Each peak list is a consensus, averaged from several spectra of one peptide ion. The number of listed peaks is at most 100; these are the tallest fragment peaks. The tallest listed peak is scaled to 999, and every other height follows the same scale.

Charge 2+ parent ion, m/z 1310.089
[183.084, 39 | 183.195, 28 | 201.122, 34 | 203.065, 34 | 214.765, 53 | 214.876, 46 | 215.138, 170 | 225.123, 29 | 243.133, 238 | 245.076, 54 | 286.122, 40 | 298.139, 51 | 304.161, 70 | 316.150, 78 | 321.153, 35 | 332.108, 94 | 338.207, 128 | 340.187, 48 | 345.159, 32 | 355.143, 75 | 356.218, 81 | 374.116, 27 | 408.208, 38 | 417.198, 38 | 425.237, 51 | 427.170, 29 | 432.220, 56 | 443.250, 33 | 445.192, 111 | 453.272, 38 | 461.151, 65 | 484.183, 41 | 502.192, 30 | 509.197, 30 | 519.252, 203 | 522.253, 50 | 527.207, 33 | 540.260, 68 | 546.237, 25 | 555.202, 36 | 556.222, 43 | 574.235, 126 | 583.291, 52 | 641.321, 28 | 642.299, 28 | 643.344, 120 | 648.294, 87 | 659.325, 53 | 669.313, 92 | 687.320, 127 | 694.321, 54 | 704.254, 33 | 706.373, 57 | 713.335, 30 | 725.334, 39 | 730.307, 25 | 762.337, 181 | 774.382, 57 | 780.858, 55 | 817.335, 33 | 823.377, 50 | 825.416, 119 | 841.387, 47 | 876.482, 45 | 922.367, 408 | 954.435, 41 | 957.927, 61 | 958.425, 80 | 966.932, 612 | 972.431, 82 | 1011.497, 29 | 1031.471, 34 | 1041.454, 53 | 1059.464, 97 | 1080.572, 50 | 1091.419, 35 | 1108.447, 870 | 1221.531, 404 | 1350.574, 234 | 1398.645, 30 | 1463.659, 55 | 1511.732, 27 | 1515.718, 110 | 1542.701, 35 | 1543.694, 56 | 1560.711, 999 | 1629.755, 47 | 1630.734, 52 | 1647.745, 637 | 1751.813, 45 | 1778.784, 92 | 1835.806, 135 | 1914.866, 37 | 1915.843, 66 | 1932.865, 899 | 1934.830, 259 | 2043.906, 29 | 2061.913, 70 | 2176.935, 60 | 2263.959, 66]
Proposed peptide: EILSDEPGMSPLEIWC(cam)NESQER
How sure: firm
Other possibilities: -
Explained intensity: 79%
Protein: Phosphoribosylformylglycinamidine synthase (purL, P15254)
Residues: 529-550
Species: Escherichia coli
Residues the ladder does not order: E1-I2, E21-R22
Fragment ions:
m/z 1560.71: y12+
m/z 1932.87: y16+
m/z 1108.45: y8+
m/z 1647.75: y13+
m/z 966.93: y16++
m/z 922.37: y7+
m/z 1221.53: y9+
m/z 243.13: b2+
m/z 1350.57: y10+
m/z 519.25: y4+
m/z 762.34: y6+
m/z 215.14: a2+
m/z 1835.81: y15+
m/z 338.21: b3-H2O+
m/z 687.32: b6+
m/z 445.19: int(LSDE)
m/z 1059.46: b10+
m/z 332.11: int(SDE)
m/z 669.31: b6-H2O+
m/z 1778.78: y14+
m/z 648.29: y5+
m/z 972.43: b9+
m/z 356.22: b3+
m/z 958.43: y16-NH3++
m/z 316.15: int(LSD)
m/z 304.16: y2+
m/z 2061.91: y17+
m/z 1915.84: y16-NH3+
m/z 2263.96: y19+
m/z 957.93: y16-H2O++
m/z 2176.94: y18+
m/z 432.22: y3+
m/z 1543.69: y12-NH3+
m/z 780.86: y12++
m/z 1463.66: y11+
m/z 245.08: int(DE)
m/z 659.33: a6+
m/z 1041.45: b10-H2O+
m/z 583.29: int(PGMSPL)
m/z 298.14: int(LSD-H2O)
m/z 425.24: b4-H2O+
m/z 823.38: b8-H2O+
m/z 340.19: int(PLE)
m/z 841.39: b8+
m/z 286.12: int(PGM)
m/z 453.27: int(PLEI)
m/z 1542.70: y12-H2O+
m/z 1091.42: y8-NH3+
m/z 1031.47: a10+
m/z 201.12: int(LS)
m/z 203.07: int(SD)
m/z 443.25: b4+
m/z 1398.65: b13+
m/z 2043.91: y17-H2O+
m/z 225.12: b2-H2O+
m/z 1511.73: b14+

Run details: Species: Escherichia coli. Fragmented by HCD.